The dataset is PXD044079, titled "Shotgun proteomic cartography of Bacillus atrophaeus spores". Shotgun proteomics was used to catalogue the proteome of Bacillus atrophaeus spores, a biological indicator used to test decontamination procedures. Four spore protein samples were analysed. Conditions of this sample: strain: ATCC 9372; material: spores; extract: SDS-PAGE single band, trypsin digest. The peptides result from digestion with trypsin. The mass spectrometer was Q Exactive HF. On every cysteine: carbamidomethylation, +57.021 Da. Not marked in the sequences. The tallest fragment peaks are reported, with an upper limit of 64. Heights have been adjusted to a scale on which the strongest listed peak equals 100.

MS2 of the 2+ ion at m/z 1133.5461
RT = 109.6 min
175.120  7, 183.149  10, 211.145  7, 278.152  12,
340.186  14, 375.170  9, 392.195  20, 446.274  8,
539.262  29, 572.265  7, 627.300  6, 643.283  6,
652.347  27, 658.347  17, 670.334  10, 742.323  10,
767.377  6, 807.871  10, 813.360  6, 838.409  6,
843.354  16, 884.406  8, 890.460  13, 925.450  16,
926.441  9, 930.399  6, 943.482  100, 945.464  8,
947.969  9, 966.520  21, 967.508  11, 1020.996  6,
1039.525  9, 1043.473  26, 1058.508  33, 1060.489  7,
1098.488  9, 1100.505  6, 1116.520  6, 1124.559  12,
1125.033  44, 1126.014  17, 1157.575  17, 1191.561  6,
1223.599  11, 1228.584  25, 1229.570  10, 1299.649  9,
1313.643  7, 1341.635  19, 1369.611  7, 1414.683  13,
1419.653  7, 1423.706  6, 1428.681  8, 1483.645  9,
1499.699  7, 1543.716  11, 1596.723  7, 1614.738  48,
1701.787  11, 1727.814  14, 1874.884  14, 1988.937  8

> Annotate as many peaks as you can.
278.152 → y2
392.195 → y3
539.262 → y4
652.347 → y5
767.377 → y6
838.409 → y7
925.450 → y8
1223.599 → y11
1423.706 → y13
890.460 → y16 2+
947.969 → y17 2+
643.283 → b6
843.354 → b8
930.399 → b9
1043.473 → b10
1100.505 → b11
1341.635 → b13
1428.681 → b14
1499.699 → b15
1614.738 → b16
807.871 → b16 2+
1727.814 → b17
1874.884 → b18
1988.937 → b19
1060.489 → b20 2+
375.170 → y3-NH3
1596.723 → b16-H2O
1313.643 → a13
1125.033 → prec-NH3 2+

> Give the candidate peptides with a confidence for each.
NGAEDRAESIGQLSADIFNMK (very high, 99%)

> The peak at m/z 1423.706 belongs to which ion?
It is y13 at m/z 1423.706: the last 13 residues (SIGQLSADIFNMK), charge 1+.

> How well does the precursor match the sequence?
The m/z should be 1133.5421 in theory, so the error is +3.6 ppm.

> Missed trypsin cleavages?
1: after R6.

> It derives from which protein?
Metal-dependent carboxypeptidase (BATR1942_08895, A0ABN3ZD92), residues 38 to 58.